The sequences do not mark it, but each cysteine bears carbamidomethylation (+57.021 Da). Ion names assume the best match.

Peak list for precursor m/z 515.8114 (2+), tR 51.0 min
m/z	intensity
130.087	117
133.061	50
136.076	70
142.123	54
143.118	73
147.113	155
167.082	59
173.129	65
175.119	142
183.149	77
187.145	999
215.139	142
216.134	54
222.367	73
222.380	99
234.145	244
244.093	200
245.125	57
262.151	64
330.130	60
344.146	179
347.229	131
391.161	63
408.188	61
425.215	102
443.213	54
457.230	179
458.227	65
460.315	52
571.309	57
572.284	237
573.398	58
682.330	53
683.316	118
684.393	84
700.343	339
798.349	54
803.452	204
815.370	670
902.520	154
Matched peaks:
130.087: y1-NH3
147.113: y1
216.134: y2-H2O
234.145: y2
330.130: internal VDD
344.146: internal DDL
347.229: y3
443.213: internal VDDL
457.230: internal DDLL
458.227: b4
460.315: y4
571.309: b5
573.398: y5
684.393: b6
803.452: y7
902.520: y8
Matches:
  KVDDLLLSK: near certain
Modifications: none
Elemental formula: C46H83N11O15
Mass error: +1.2 ppm
Matched intensity: 32%
Stretches of unproven order: none
Apparently also in the isolation window: TLDQFYSR, charge 2, m/z 515.25; its peaks: y1 175.119, b2 215.139, y2 262.151, y3 425.215, y4 572.284, y5 700.343, y6 815.370

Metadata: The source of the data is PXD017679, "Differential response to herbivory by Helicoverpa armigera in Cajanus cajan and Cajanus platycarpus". Sample source (organism): Cajanus cajan. Sample details: material: leaf. Enzymatic digestion was performed using trypsin. Spectrometer: Q Exactive HF.